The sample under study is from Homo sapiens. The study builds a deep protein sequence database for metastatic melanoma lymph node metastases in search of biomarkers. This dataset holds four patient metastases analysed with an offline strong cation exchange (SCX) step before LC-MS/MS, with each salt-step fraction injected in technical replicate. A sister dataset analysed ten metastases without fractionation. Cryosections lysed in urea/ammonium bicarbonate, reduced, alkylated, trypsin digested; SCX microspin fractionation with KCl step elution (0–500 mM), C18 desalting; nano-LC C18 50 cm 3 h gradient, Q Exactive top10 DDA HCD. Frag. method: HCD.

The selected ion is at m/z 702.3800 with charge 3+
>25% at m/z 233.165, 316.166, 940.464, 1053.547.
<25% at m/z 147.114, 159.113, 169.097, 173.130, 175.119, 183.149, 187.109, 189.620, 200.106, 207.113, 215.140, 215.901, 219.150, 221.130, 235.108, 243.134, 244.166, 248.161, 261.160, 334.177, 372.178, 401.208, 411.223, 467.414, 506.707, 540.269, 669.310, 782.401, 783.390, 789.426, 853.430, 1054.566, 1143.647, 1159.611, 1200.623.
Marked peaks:
147.114: y(1)
215.140: int. IE-CO
243.134: int. IE
248.161: y(2)
372.178: int. IEE
411.223: y(3)
540.269: y(4)
669.310: y(5)
782.401: y(6)
853.430: y(7)
940.464: y(8)
1053.547: y(9)
Sequences that fit:
  (carb)-LDKKPQEAVLSAIEEYTK	0.90
Modifications: carbamylation on the N-terminus
Theoretical neutral mass: 2104.1052 Da
Share of listed intensity explained: 52%
Bonds covered: 9 of 17
Order not shown by the fragments: L1-V9